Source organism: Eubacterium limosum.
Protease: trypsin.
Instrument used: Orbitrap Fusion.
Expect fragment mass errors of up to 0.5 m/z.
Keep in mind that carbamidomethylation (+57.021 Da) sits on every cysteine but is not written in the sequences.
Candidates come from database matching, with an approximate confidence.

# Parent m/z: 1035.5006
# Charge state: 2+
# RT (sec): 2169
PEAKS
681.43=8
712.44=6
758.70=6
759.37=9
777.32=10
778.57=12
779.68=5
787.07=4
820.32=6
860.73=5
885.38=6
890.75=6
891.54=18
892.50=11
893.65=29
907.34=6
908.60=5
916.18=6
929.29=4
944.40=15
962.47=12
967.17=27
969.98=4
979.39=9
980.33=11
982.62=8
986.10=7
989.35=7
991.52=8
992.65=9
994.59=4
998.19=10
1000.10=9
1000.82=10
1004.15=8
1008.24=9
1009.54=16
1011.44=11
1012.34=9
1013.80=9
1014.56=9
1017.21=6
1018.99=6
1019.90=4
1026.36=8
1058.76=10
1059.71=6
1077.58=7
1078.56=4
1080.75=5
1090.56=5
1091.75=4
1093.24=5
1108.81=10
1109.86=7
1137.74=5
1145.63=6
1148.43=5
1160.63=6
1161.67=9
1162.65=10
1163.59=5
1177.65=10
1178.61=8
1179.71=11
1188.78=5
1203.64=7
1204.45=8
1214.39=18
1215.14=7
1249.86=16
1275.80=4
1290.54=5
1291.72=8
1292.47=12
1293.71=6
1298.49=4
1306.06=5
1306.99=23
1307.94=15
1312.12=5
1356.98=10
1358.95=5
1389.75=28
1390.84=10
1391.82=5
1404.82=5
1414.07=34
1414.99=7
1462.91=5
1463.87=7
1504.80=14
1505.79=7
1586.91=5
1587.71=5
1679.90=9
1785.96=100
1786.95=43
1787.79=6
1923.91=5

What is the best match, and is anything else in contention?
#1 HFPAIDWLQSYSLYSDK, 99%

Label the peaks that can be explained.
b6 (681.43); y6 (712.44); y15++ (893.65); y8 (962.47); y16++ (967.17); b10-H2O (1177.65); y10 (1203.64); y11 (1389.75); y11 isotope (1390.84); y12 (1504.80); y12 isotope (1505.79); y15 (1785.96); y15 isotope (1786.95); b16 (1923.91)

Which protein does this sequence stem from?
V-type ATP synthase alpha chain (ntpA, A0A6N3H0K0), residues 434 to 450 (shared; other genes: 1).

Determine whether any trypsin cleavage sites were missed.
Missed cleavages: none.

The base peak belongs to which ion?
m/z 1785.96 is labelled y15, which refers to the last 15 residues (PAIDWLQSYSLYSDK), charge 1+.

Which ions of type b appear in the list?
b6 and b16.